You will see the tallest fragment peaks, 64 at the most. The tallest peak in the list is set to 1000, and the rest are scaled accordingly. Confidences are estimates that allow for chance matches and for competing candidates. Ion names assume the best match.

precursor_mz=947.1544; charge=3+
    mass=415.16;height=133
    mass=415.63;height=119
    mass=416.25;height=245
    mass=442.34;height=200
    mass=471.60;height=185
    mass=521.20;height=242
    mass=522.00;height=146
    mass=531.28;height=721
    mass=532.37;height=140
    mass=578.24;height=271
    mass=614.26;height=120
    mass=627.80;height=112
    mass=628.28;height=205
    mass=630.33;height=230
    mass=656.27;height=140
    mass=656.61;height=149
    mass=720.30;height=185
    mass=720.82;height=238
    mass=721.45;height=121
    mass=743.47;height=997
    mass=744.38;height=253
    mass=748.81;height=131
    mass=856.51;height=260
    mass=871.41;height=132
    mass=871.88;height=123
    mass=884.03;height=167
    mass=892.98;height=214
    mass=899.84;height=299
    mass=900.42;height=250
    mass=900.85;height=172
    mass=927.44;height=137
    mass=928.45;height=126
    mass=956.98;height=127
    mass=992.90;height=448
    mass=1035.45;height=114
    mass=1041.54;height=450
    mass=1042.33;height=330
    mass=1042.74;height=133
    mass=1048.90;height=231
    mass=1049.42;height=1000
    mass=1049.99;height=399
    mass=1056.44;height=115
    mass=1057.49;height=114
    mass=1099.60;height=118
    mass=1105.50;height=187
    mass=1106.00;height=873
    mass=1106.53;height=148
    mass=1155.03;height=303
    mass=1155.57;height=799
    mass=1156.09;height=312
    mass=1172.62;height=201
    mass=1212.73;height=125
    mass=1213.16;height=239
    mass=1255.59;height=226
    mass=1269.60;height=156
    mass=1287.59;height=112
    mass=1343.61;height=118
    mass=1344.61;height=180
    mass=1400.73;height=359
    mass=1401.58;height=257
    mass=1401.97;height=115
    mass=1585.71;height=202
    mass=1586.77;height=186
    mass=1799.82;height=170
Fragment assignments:
b5++	415.16
y3+	416.25
b1+	442.34
b7++	521.20
y4+	531.28
y4+ iso1	532.37
b9++	578.24
b10++	628.28
y5+	630.33
b11++	656.61
b12++	720.82
y6+	743.47
y6+ iso1	744.38
b13++	748.81
y7+	856.51
y17++	871.41
y18++	899.84
y8+	927.44
b17++	956.98
b18++	992.90
b7+	1041.54
b19++	1049.42
b20++	1106.00
b21++	1155.03
b9+	1155.57
b22++	1212.73
y11-NH3+ or b23++	1269.60
y12+	1343.61
y13+	1400.73
y13+ iso1	1401.58
y15+	1585.71
y15+ iso1	1586.77
Interpretation: [TMTpro]-HTGDNLVGGVGQGGDDEAILVDLQR (0.99)
Chemical formula: C113[13C]7H196N34[15N]2O43; Calculated monoisotopic mass: 2838.4433 Da; Precursor error: -0.7 ppm; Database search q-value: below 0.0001; Source protein: Tellurium resistance protein TerD (KY5_1896c, A0A291Q650); Position in protein: 78-102; Protein's organism: Streptomyces formicae; Neutral mass: 2838.441 Da

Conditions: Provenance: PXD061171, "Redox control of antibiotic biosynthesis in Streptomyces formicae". The sample was taken from Streptomyces formicae. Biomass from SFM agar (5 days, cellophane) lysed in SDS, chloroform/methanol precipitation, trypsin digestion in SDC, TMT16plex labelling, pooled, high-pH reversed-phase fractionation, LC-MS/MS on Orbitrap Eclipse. The sample: material: whole-cell biomass; medium: SFM agar; time: 5 days growth. Digestion was done with trypsin. Spectra were recorded on Orbitrap Eclipse using CID fragmentation. Fragment masses are of low resolution, good to about 0.5 m/z.